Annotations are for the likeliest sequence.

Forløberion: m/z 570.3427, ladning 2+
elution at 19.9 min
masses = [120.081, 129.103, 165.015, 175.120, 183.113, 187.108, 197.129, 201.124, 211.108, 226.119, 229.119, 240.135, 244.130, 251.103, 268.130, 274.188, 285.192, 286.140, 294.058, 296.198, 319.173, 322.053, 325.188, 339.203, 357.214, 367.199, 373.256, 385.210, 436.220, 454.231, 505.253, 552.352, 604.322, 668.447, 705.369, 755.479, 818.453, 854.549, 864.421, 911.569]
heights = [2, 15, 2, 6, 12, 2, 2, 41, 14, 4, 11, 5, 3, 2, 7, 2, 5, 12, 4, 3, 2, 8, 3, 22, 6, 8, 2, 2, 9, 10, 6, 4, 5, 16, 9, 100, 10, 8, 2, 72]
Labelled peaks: 175.120 [y1], 274.188 [y2], 373.256 [y3], 285.192 [y5++], 668.447 [y6], 755.479 [y7], 854.549 [y8], 911.569 [y9], 229.119 [b2], 286.140 [b3], 385.210 [b4], 552.352 [y5-NH3], 211.108 [b2-H2O], 268.130 [b3-H2O], 367.199 [b4-H2O], 454.231 [b5-H2O], 201.124 [a2], 357.214 [a4], 187.108 [internal VS], 197.129 [internal VP], 226.119 [internal GVS-H2O], 244.130 [internal GVS], 296.198 [internal VPV]
Candidate sequences: {"EVGVSVPVVVR": 0.99}
Modified residues: none
Precursor error: -0.1 ppm
Bond coverage: 8 of 10
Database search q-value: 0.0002
Organism: Vibrio cholerae
Order not fixed by the main ion series: E1-V2, P7-V8

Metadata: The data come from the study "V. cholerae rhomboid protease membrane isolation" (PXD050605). Sample species: Vibrio cholerae O1 biovar El Tor str. N16961. Experimental condition: strain: N16961; material: membrane fraction; fraction: gel band 10. The protein sample was treated with trypsin for digestion. The measurements were made on Orbitrap Fusion Lumos.